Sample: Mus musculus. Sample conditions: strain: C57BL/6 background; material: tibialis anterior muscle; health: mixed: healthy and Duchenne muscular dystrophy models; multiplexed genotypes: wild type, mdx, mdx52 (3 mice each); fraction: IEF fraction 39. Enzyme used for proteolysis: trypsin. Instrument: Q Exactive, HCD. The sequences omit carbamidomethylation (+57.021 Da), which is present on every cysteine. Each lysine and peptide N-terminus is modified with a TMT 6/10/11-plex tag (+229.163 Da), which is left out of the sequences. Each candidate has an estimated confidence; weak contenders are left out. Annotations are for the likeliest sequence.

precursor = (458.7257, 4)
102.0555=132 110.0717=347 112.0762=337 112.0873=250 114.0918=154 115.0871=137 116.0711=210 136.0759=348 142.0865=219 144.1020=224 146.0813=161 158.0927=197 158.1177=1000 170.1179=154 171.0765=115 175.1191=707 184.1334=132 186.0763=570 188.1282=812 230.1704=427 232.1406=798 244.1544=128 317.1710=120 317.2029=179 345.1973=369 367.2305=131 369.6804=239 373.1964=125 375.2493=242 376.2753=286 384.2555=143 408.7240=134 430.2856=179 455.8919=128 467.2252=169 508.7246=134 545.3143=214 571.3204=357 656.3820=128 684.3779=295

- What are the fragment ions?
  m/z 102.0555: immonium E
m/z 112.0873: immonium R-NH3
m/z 136.0759: immonium Y
m/z 158.0927: y1-NH3
m/z 175.1191: y1
m/z 230.1704: whole tag
m/z 317.2029: b1
m/z 369.6804: y5++
m/z 408.7240: b5++
m/z 430.2856: b2
m/z 455.8919: b9+++
m/z 467.2252: y3
m/z 508.7246: y7++
m/z 545.3143: b3

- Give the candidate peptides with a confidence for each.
  SIDRDYDRDYER [0.99]

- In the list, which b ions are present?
  b1, b2, b3, b5 and b9.

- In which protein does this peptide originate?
  Tight junction protein 2 (Tjp2, Q9Z0U1), residues 213 to 224.

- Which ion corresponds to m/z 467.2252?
  m/z 467.2252 is due to y3, that is, the last 3 residues (YER), charge 1+.

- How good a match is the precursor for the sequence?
  By calculation the m/z is 458.7248, which means an error of +2.0 ppm.